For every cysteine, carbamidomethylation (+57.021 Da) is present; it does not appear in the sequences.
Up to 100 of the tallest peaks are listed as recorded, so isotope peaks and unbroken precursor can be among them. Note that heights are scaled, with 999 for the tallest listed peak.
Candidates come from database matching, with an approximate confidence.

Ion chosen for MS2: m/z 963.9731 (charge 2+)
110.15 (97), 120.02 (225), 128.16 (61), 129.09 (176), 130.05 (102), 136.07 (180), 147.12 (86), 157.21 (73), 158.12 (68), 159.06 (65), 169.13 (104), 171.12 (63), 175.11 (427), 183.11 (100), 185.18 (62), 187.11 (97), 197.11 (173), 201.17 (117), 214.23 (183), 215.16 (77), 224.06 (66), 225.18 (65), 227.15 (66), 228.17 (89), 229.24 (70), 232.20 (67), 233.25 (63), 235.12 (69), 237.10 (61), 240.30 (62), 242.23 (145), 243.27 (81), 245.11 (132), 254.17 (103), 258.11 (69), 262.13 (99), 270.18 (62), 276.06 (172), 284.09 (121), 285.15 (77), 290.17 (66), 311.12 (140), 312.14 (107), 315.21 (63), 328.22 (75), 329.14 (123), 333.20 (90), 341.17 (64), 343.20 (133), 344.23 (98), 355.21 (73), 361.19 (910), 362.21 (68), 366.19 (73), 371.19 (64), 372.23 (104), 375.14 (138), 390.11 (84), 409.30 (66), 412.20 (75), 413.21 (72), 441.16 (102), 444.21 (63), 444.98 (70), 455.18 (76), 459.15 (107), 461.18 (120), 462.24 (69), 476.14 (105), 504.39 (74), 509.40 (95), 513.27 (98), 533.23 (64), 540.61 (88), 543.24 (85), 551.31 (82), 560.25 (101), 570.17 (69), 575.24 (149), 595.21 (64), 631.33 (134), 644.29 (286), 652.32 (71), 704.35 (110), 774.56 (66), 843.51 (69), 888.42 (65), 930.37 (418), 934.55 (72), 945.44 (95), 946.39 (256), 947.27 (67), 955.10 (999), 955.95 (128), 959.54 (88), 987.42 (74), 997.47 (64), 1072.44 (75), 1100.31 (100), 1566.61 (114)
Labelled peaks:
| m/z | ion |
|---|---|
| 120.02 | F immonium |
| 175.11 | y1 |
| 214.23 | a2 |
| 224.06 | b2-18 |
| 242.23 | b2 |
| 245.11 | y2-17 |
| 262.13 | y2 |
| 311.12 | b3-18 |
| 329.14 | b3 |
| 343.20 | y3-18 |
| 361.19 | y3 |
| 362.21 | y3 iso1 |
| 459.15 | b4-17 or y4-17 |
| 476.14 | y4 or b4 |
| 575.24 | y5 |
| 595.21 | a5 |
| 704.35 | y6 |
| 843.51 | y13^2+ |
| 930.37 | y8 |
| 955.10 | p-18^2+ |
| 997.47 | b7 |
| 1566.61 | b12 |
Peptide call: QLSFFW(+31.99)RPEEVDVSR
Posterior probability: 75%

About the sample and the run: In terms of species, the sample is from Salmonella phage SPN3US. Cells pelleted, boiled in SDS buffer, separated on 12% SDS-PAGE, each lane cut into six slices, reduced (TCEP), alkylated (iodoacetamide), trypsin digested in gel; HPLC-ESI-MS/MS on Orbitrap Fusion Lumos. The peptides come from proteins digested with trypsin. The mass spectrometer used for acquisition was Orbitrap Fusion Lumos. Low-resolution MS/MS; allow 0.5 m/z on fragment masses.